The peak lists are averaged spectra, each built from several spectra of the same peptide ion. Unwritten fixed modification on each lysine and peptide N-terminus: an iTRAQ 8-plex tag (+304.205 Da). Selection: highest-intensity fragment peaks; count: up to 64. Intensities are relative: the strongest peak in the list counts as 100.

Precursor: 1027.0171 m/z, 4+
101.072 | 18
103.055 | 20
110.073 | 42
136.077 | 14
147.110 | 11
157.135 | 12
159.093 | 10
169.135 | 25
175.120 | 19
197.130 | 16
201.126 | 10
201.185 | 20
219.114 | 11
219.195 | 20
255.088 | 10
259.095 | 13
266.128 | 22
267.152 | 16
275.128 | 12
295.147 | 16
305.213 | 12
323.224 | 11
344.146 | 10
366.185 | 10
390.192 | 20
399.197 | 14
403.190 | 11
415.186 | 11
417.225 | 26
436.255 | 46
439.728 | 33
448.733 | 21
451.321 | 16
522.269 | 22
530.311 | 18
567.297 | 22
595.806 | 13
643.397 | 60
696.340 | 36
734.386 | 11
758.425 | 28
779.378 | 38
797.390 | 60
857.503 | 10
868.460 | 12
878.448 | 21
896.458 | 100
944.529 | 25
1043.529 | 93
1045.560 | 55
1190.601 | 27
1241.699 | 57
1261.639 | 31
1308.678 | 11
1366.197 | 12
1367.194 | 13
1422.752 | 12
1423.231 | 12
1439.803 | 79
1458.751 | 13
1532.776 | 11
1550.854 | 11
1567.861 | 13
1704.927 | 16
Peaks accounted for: {"101.072": "immonium Q", "110.073": "immonium H", "169.135": "internal PV-CO", "175.120": "y(1)", "197.130": "internal PV", "201.126": "internal TV", "219.114": "internal FA", "266.128": "internal HQ", "267.152": "internal FF-CO", "275.128": "internal HH", "295.147": "internal FF", "305.213": "tag ion", "344.146": "internal LDD", "366.185": "internal FFA", "403.190": "internal HHQ", "415.186": "internal ALDD", "417.225": "y(4)", "436.255": "b(1)", "530.311": "y(5)", "567.297": "b(2)", "643.397": "y(6)", "696.340": "b(3)", "758.425": "y(7)", "779.378": "b(4)-H2O", "797.390": "b(4)", "857.503": "y(8)", "868.460": "a(5)", "878.448": "b(5)-H2O", "896.458": "b(5)", "944.529": "y(9)", "1043.529": "b(6)", "1045.560": "y(10)", "1190.601": "b(7)", "1241.699": "y(12)", "1261.639": "b(8)", "1308.678": "y(24)++", "1366.197": "y(25)++", "1422.752": "y(26)++", "1423.231": "y(26)++ 13C", "1439.803": "y(14)", "1550.854": "y(15)-NH3", "1567.861": "y(15)", "1704.927": "y(16)"}
Assignment: MMETVFFALDDAEQLFAHHQPTPVTSVDLLGQGR
Posterior probability: 0.99
Modifications: only the fixed ones | Chemical formula: C176[13C]7H282N47[15N]O55S2 | Share of listed intensity explained: 78% | Cleavages seen: 22 of 33 | Protein: Phosphoribosylformylglycinamidine synthase (purL, P15254) | Location: 135-168 | Taxon: Escherichia coli | Residues whose order the peaks leave open: D11-H18, P21-T22, P23-V24, G31-G33

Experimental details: The sample was prepared from Escherichia coli. The technique used to fragment the peptides was HCD.